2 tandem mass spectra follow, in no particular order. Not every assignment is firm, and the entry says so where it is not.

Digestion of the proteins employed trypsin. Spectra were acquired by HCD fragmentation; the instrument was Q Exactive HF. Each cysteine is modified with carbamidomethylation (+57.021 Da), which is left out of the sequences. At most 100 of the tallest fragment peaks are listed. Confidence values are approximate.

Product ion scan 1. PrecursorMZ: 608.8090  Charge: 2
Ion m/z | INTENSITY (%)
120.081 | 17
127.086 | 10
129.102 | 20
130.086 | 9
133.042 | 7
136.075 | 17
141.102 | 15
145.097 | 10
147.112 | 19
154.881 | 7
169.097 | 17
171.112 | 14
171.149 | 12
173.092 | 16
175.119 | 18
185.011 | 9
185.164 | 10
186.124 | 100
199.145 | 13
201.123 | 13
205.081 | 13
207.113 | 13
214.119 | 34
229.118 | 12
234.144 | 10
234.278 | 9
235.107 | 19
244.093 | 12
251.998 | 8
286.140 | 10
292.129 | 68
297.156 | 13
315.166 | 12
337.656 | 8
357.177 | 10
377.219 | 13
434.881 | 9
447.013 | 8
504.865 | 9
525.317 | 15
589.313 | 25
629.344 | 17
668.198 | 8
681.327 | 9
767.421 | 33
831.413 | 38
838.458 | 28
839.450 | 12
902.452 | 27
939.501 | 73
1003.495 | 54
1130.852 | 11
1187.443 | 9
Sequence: NVTAGANPM(ox)GLR
Estimated confidence: 0.80
Other contenders: other - 0.20
Measured neutral mass: 1215.603 Da
Explained peaks: {"175.119": "y1", "186.124": "a2", "214.119": "b2", "297.156": "b3-H2O", "315.166": "b3", "525.317": "y5-CH4SO", "589.313": "y5", "831.413": "y8", "902.452": "y9", "939.501": "y10-CH4SO", "1003.495": "y10"}

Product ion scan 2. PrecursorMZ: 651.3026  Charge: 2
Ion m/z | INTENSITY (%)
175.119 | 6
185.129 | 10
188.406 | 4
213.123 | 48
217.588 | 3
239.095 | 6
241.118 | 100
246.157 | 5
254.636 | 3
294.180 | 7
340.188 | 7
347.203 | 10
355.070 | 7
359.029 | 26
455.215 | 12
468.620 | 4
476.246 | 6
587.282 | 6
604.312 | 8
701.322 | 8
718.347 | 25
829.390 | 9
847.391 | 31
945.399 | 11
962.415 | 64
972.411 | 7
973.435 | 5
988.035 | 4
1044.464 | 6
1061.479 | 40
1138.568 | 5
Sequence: (+26)-VDVDENQETAR
Estimated confidence: 0.90
Precursor mass error: +0.9 ppm; Measured neutral mass: 1300.591 Da
Explained peaks: {"175.119": "y1", "213.123": "a2", "241.118": "b2", "246.157": "y2", "340.188": "b3", "347.203": "y3", "455.215": "b4", "476.246": "y4", "587.282": "y5-NH3", "604.312": "y5", "701.322": "y6-NH3", "718.347": "y6", "847.391": "y7", "945.399": "y8-NH3", "962.415": "y8", "1044.464": "y9-NH3", "1061.479": "y9"}